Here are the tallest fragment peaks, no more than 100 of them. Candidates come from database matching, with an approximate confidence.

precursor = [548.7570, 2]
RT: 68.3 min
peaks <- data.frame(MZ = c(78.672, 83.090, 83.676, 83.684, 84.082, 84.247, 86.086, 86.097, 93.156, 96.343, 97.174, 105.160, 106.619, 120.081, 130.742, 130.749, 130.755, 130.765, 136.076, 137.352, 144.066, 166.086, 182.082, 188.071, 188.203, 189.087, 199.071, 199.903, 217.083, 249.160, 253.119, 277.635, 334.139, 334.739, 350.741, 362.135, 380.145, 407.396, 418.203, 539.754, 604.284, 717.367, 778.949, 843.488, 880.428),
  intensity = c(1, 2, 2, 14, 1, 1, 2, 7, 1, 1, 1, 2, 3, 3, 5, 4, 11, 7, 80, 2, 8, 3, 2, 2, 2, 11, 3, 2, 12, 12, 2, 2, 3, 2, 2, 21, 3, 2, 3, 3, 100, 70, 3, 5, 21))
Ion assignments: [(334.139, "y2"), (604.284, "y5"), (717.367, "y6"), (880.428, "y7"), (217.083, "b2"), (380.145, "b3"), (199.071, "b2-H2O"), (362.135, "b3-H2O"), (189.087, "a2"), (539.754, "prec-H2O²⁺"), (86.097, "immonium L/I"), (136.076, "immonium Y")]
Hits:
  DTYLGGREW (prob. 99%)
PTMs: none | Elemental formula: C49H69N13O16 | Calculated mass: 1095.4985 Da | Error: +0.8 ppm | Intensity explained: 74% | Protein match: Hematopoietic prostaglandin D synthase (HPGDS, O60760) | Location: 132-140 | Observed mass: 1095.499 Da | Order not shown by the fragments: D1-T2, G5-R7, E8-W9

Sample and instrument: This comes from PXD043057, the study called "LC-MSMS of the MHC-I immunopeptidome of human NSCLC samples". Sample species: Homo sapiens. The sample: material: lung tumor tissue; clinical group: non-small cell lung carcinoma; extract: MHC class I immunoprecipitation (W6/32), eluted peptides. The analysis was done without digesting the sample with a protease. The instrument was orbitrap.